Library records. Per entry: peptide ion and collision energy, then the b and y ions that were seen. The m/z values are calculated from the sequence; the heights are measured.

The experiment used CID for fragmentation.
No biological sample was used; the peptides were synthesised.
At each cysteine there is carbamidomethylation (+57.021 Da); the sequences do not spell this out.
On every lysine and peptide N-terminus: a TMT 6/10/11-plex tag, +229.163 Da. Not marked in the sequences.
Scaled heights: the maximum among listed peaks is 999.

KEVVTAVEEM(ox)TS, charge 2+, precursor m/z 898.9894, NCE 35
354.133 : 10 [y_3] / 483.176 : 10 [y_4] / 543.850 : 230 [b_6++] / 587.428 : 50 [b_1] / 593.384 : 310 [b_7++] /
612.218 : 10 [y_5] / 657.905 : 420 [b_8++] / 711.287 : 30 [y_6] / 716.471 : 90 [b_2] / 722.427 : 999 [b_9++] /
782.324 : 30 [y_7] / 795.944 : 849 [b_10++] / 815.539 : 170 [b_3] / 846.468 : 589 [b_11++] / 883.371 : 30 [y_8] /
914.608 : 170 [b_4] / 982.440 : 10 [y_9] / 1015.655 : 110 [b_5] / 1086.692 : 150 [b_6] / 1185.761 : 350 [b_7] /
1314.803 : 180 [b_8] / 1443.846 : 130 [b_9]

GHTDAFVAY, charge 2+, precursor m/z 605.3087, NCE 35
253.118 : 30 [y_2] / 320.666 : 10 [b_4++] / 352.187 : 20 [y_3] / 356.185 : 90 [b_5++] / 429.719 : 589 [b_6++] /
479.253 : 999 [b_7++] / 499.255 : 10 [y_4] / 514.772 : 979 [b_8++] / 640.325 : 10 [b_4] / 711.362 : 40 [b_5] /
858.431 : 110 [b_6] / 957.499 : 90 [b_7]

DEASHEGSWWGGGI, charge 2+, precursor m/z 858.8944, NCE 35
345.197 : 260 [b_1] / 474.240 : 130 [b_2] / 478.220 : 130 [b_7++] / 489.246 : 190 [y_5] / 521.736 : 180 [b_8++] /
543.244 : 20 [y_10++] / 545.277 : 100 [b_3] / 614.775 : 280 [b_9++] / 622.278 : 40 [y_12++] / 632.309 : 180 [b_4] /
675.325 : 110 [y_6] / 686.799 : 80 [y_13++] / 707.815 : 480 [b_10++] / 736.326 : 310 [b_11++] / 762.357 : 60 [y_7] /
764.836 : 420 [b_12++] / 769.368 : 340 [b_5] / 793.347 : 999 [b_13++] / 819.378 : 180 [y_8] / 898.410 : 340 [b_6] /
948.421 : 110 [y_9] / 955.432 : 150 [b_7] / 1042.464 : 160 [b_8] / 1085.480 : 90 [y_10] / 1172.512 : 80 [y_11] /
1228.543 : 220 [b_9] / 1243.549 : 60 [y_12] / 1372.592 : 140 [y_13] / 1414.623 : 20 [b_10]

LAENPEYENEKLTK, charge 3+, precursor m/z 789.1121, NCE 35
343.254 : 184 [b_1] / 376.276 : 171 [y_1] / 414.291 : 145 [b_2] / 474.336 : 276 [y_4++] / 477.323 : 210 [y_2] /
538.858 : 118 [y_5++] / 543.334 : 315 [b_3] / 590.407 : 237 [y_3] / 595.879 : 434 [y_6++] / 657.377 : 513 [b_4] /
660.400 : 118 [y_7++] / 741.932 : 552 [y_8++] / 754.430 : 26 [b_5] / 806.453 : 66 [y_9++] / 854.980 : 999 [y_10++] /
883.472 : 315 [b_6] / 888.464 : 381 [b_11++] / 912.001 : 670 [y_11++] / 945.006 : 302 [b_12++] / 947.665 : 105 [y_4] /
976.522 : 237 [y_12++] / 995.530 : 131 [b_13++] / 1012.041 : 776 [y_13++] / 1046.536 : 92 [b_7] / 1076.708 : 39 [y_5] /
1175.578 : 184 [b_8] / 1190.751 : 79 [y_6] / 1289.621 : 53 [b_9] / 1319.793 : 39 [y_7] / 1418.664 : 92 [b_10] /
1482.857 : 26 [y_8] / 1708.952 : 26 [y_10]

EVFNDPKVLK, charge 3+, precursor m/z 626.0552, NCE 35
359.213 : 10 [b_1] / 458.281 : 10 [b_2] / 521.873 : 999 [y_5++] / 759.476 : 20 [y_9++] / 834.419 : 450 [b_5]

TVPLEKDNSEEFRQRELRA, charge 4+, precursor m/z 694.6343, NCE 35
331.218 : 71 [b_1] / 359.240 : 178 [y_3] / 430.286 : 107 [b_2] / 488.283 : 36 [y_4] / 512.262 : 36 [y_12+++] /
538.310 : 178 [y_8++] / 563.865 : 36 [b_6++] / 602.831 : 107 [y_9++] / 621.379 : 428 [b_7++] / 640.423 : 107 [b_4] /
668.698 : 999 [b_13+++] / 669.690 : 178 [y_14+++] / 678.400 : 107 [b_8++] / 710.868 : 36 [y_11++] / 721.916 : 71 [b_9++] /
763.418 : 392 [b_15+++] / 767.890 : 143 [y_12++] / 769.466 : 143 [b_5] / 772.442 : 107 [y_6] / 782.750 : 178 [y_17+++] /
786.438 : 285 [b_10++] / 806.432 : 642 [b_16+++] / 815.773 : 71 [y_18+++] / 825.403 : 36 [y_13++] / 844.127 : 214 [b_17+++] /
850.959 : 714 [b_11++]

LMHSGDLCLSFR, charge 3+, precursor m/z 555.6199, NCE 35
175.119 : 30 [y_1] / 306.180 : 300 [b_3++] / 322.187 : 70 [y_2] / 341.671 : 50 [y_5++] / 343.254 : 110 [b_1] /
349.696 : 240 [b_4++] / 378.207 : 150 [b_5++] / 398.213 : 50 [y_6++] / 409.219 : 290 [y_3] / 435.721 : 999 [b_6++] /
455.726 : 20 [y_7++] / 474.295 : 509 [b_2] / 484.237 : 40 [y_8++] / 492.263 : 260 [b_7++] / 522.303 : 430 [y_4] /
527.753 : 180 [y_9++] / 572.278 : 210 [b_8++] / 596.282 : 50 [y_10++] / 611.354 : 370 [b_3] / 628.820 : 110 [b_9++] /
661.803 : 50 [y_11++] / 672.336 : 70 [b_10++] / 682.334 : 649 [y_5] / 698.386 : 20 [b_4] / 745.870 : 40 [b_11++] /
755.407 : 80 [b_5] / 795.418 : 360 [y_6] / 870.434 : 60 [b_6] / 910.445 : 110 [y_7] / 967.467 : 240 [y_8] /
983.518 : 30 [b_7] / 1054.499 : 170 [y_9]

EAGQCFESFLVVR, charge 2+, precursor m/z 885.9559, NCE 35
274.187 : 30 [y_2] / 359.213 : 519 [b_1] / 360.724 : 40 [y_6++] / 373.256 : 60 [y_3] / 430.250 : 290 [b_2] /
486.340 : 120 [y_4] / 487.271 : 230 [b_3] / 615.330 : 490 [b_4] / 633.408 : 140 [y_5] / 720.440 : 999 [y_6] /
775.361 : 529 [b_5] / 849.483 : 230 [y_7] / 922.429 : 230 [b_6] / 996.551 : 320 [y_8] / 1051.472 : 819 [b_7] /
1138.504 : 280 [b_8] / 1156.582 : 490 [y_9] / 1284.641 : 160 [y_10] / 1285.572 : 420 [b_9] / 1341.662 : 609 [y_11] /
1398.656 : 380 [b_10] / 1412.699 : 889 [y_12] / 1497.724 : 330 [b_11] / 1596.793 : 400 [b_12]

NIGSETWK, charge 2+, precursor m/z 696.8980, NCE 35
344.213 : 809 [b_1] / 376.276 : 390 [y_1] / 457.297 : 370 [b_2] / 514.319 : 160 [b_3] / 525.295 : 30 [y_7++] /
562.355 : 320 [y_2] / 601.351 : 120 [b_4] / 663.403 : 480 [y_3] / 730.393 : 440 [b_5] / 792.445 : 140 [y_4] /
831.441 : 220 [b_6] / 879.477 : 220 [y_5] / 936.499 : 999 [y_6] / 1017.520 : 220 [b_7] / 1049.583 : 420 [y_7]

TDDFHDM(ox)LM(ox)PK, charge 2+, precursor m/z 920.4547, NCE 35
331.218 : 32 [b_1] / 376.276 : 161 [y_1] / 446.245 : 322 [b_2] / 473.328 : 677 [y_2] / 561.272 : 902 [b_3] /
620.364 : 97 [y_3] / 708.340 : 129 [b_4] / 733.448 : 161 [y_4] / 755.349 : 64 [y_10++] / 845.399 : 161 [b_5] /
880.483 : 387 [y_5] / 960.426 : 999 [b_6] / 995.510 : 97 [y_6] / 1107.461 : 64 [b_7] / 1132.569 : 129 [y_7] /
1220.546 : 161 [b_8] / 1279.638 : 451 [y_8] / 1367.581 : 290 [b_9] / 1394.665 : 97 [y_9] / 1509.692 : 64 [y_10]

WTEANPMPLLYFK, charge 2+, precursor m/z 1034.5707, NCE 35
376.276 : 130 [y_1] / 416.250 : 150 [b_1] / 517.297 : 100 [b_2] / 523.344 : 220 [y_2] / 619.364 : 20 [y_8++] /
646.340 : 400 [b_3] / 686.407 : 320 [y_3] / 717.377 : 340 [b_4] / 799.492 : 150 [y_4] / 831.420 : 999 [b_5] /
912.576 : 40 [y_5] / 928.473 : 170 [b_6] / 1009.628 : 739 [y_6] / 1059.513 : 310 [b_7] / 1140.669 : 90 [y_7] /
1156.566 : 10 [b_8] / 1237.722 : 969 [y_8] / 1269.650 : 100 [b_9] / 1351.765 : 250 [y_9] / 1382.734 : 140 [b_10] /
1422.802 : 190 [y_10] / 1545.797 : 80 [b_11] / 1551.844 : 60 [y_11] / 1652.892 : 120 [y_12] / 1692.866 : 60 [b_12]

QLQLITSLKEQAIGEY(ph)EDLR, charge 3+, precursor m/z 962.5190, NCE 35
288.203 : 160 [y_2] / 358.229 : 70 [b_1] / 403.230 : 30 [y_3] / 471.313 : 70 [b_2] / 532.273 : 10 [y_4] /
599.371 : 110 [b_3] / 637.277 : 20 [y_10++] / 701.798 : 30 [y_11++] / 712.456 : 120 [b_4] / 742.484 : 220 [b_9++] /
775.302 : 120 [y_5] / 807.006 : 300 [b_10++] / 825.540 : 150 [b_5] / 871.035 : 350 [b_11++] / 880.427 : 70 [y_12++] /
904.345 : 130 [y_6] / 906.553 : 659 [b_12++] / 926.587 : 250 [b_6] / 936.969 : 979 [y_13++] / 980.485 : 40 [y_14++] /
991.606 : 80 [b_14++] / 1013.619 : 50 [b_7] / 1031.009 : 60 [y_15++] / 1056.127 : 180 [b_15++] / 1074.450 : 90 [y_8] /
1087.551 : 60 [y_16++] / 1126.703 : 50 [b_8] / 1144.093 : 60 [y_17++] / 1145.487 : 130 [y_9] / 1177.642 : 40 [b_16++] /
1208.122 : 20 [y_18++] / 1242.164 : 60 [b_17++] / 1264.664 : 120 [y_19++] / 1273.546 : 40 [y_10] / 1299.677 : 999 [b_18++] /
1356.219 : 80 [b_19++] / 1402.589 : 20 [y_11] / 1483.961 : 30 [b_9] / 1741.062 : 10 [b_11] / 1759.847 : 10 [y_12]